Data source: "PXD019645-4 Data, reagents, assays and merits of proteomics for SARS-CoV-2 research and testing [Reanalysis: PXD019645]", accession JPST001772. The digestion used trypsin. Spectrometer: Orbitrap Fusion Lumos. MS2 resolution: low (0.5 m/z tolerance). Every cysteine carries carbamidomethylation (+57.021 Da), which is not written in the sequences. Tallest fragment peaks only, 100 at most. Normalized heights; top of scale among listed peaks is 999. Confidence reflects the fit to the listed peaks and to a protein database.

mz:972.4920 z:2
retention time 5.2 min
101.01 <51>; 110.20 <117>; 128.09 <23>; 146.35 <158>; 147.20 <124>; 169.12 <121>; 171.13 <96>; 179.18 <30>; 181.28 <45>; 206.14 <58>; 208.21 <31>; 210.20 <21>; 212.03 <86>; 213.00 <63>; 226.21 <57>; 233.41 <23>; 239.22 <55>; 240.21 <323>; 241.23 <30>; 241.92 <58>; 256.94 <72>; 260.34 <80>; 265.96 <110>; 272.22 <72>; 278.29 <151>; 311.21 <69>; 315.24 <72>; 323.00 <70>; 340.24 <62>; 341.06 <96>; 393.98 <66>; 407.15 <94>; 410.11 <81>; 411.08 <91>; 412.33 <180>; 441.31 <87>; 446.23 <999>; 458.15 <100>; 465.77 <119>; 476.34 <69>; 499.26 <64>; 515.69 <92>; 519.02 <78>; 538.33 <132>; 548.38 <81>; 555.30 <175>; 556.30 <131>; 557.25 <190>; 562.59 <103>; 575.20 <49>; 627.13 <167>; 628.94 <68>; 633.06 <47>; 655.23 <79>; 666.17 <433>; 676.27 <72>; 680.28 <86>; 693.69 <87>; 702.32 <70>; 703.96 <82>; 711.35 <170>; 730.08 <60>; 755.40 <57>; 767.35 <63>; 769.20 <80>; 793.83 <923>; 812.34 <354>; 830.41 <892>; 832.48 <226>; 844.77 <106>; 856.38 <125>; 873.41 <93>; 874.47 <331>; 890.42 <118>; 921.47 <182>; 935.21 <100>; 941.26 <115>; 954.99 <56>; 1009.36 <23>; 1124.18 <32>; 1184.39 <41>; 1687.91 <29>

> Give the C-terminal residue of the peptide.
Residue: lysine (K).

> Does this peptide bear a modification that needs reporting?
No, none to report.

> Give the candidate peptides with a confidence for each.
* QQTPPSQQQPLHQPAMK, probability 99%

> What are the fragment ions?
446.23 → y(4)+
793.83 → y(14)++
240.21 → b(2)-NH3+
557.25 → y(5)-NH3+
921.47 → y(8)+
711.35 → y(6)+
278.29 → y(2)+
110.20 → imm H
844.77 → y(15)++
341.06 → b(3)-NH3+
767.35 → b(7)+
340.24 → b(3)-H2O+
239.22 → b(2)-H2O+
101.01 → a(1)+
1687.91 → y(15)+

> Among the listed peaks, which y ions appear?
y2, y4, y6, y8, y14 and y15.

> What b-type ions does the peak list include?
b7.